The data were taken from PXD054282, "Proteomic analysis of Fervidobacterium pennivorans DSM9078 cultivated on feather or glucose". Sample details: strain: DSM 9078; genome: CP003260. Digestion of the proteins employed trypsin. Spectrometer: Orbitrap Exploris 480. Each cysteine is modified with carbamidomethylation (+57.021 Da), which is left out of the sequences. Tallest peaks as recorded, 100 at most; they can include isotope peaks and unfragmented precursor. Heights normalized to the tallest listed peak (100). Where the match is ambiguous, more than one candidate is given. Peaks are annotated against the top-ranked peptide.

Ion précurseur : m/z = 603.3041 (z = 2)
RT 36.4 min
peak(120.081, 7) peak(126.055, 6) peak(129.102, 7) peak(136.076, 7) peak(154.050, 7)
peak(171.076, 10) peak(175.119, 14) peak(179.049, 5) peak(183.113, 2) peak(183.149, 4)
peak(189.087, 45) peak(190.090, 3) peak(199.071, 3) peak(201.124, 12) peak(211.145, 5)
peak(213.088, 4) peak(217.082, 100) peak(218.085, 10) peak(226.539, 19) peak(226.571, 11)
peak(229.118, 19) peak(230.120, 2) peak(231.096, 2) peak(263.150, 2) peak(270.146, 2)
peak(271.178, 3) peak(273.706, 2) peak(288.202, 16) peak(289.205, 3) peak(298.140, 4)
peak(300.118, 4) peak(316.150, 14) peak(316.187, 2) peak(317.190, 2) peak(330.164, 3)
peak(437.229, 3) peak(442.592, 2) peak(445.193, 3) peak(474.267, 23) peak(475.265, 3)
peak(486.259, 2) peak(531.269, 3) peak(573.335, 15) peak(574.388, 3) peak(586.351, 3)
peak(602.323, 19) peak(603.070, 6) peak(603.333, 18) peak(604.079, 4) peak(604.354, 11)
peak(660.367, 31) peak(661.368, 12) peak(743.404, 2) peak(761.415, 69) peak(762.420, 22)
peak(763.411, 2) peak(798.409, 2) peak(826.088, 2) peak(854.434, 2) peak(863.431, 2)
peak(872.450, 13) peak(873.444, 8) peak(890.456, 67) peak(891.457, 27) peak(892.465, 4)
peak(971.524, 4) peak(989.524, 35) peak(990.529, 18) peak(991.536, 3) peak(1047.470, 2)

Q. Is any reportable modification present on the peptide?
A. No modifications to list.

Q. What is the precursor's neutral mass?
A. Evaluating 2 × (m/z − 1.00728) gives 1204.594 Da.

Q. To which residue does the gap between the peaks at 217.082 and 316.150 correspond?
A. Gap: 99.068 | Match: valine (V) | Residue mass: 99.068

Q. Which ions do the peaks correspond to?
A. 175.119 = y1 | 288.202 = y2 | 474.267 = y4 | 573.335 = y5 | 660.367 = y6 | 761.415 = y7 | 890.456 = y8 | 989.524 = y9 | 217.082 = b2 | 316.150 = b3 | 445.193 = b4 | 271.178 = y2-17 | 743.404 = y7-18 | 872.450 = y8-18 | 486.259 = y9-18(2+) | 199.071 = b2-18 | 298.140 = b3-18 | 189.087 = a2 | 201.124 = int. EV-28 | 213.088 = int. ET-18 | 229.118 = int. EV | 231.096 = int. ET | 330.164 = int. VET | 190.090 = a2+i | 218.085 = b2+i | 230.120 = int. EV+i | 289.205 = y2+i | 475.265 = y4+i | 661.368 = y6+i | 762.420 = y7+i | 891.457 = y8+i | 892.465 = y8+2i | 990.529 = y9+i | 991.536 = y9+2i

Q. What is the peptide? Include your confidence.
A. SEVETSVGEIR
Reliability: 99%

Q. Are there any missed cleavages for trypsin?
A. Zero missed sites.